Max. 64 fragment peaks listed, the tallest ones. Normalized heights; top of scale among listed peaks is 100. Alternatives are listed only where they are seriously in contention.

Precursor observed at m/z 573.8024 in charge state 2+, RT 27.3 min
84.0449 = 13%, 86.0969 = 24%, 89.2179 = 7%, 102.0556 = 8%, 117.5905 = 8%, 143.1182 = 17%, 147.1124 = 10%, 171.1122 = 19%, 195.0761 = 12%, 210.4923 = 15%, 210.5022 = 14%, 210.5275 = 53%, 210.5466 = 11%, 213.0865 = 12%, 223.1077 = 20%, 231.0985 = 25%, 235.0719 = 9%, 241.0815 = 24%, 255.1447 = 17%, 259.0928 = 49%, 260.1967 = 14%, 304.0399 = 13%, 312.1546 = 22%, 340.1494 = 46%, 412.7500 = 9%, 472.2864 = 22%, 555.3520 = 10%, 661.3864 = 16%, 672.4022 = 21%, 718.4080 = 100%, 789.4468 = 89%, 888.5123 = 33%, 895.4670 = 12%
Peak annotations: 147.11 [y1 +K], 260.20 [y2 +L], 661.39 [y6], 718.41 [y7 +G], 789.45 [y8 +A], 888.51 [y9 +V], 259.09 [b2 +EE], 241.08 [b2-H2O], 340.15 [b3-H2O], 102.06 [a1], 231.10 [a2], 143.12 [internal VA-CO], 171.11 [internal VA], 84.04 [Imm-E-H2O], 86.10 [Imm-L/I]
Suggested sequence: EEVAGSSNLLK - very high, 99%
Modifications: none
Elemental formula: C48H83N13O19
Explained intensity: 63%
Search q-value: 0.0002
Measured neutral mass: 1145.590 Da

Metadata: Origin (species): Toxoplasma gondii. Enzymatic digestion was performed using trypsin. Acquisition was done on Q Exactive HF.